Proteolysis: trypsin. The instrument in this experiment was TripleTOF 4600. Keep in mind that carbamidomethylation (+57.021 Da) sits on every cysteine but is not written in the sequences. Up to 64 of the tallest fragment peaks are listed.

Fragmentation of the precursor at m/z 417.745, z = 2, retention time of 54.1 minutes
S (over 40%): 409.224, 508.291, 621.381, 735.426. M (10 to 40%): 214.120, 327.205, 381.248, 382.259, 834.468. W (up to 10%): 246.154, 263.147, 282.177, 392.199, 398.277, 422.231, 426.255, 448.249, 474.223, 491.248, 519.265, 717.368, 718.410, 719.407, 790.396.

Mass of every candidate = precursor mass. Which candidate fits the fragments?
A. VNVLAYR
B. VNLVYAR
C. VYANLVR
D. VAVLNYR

B - VNLVYAR. The number of matched b and y ions is 4 for A, 7 for B, 1 for C and 1 for D.

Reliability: firm, 99%
Labelled peaks: 246.15 y2 | 409.22 y3 | 508.29 y4 | 621.38 y5 | 735.43 y6 | 214.12 b2 | 327.21 b3 | 392.20 y3-NH3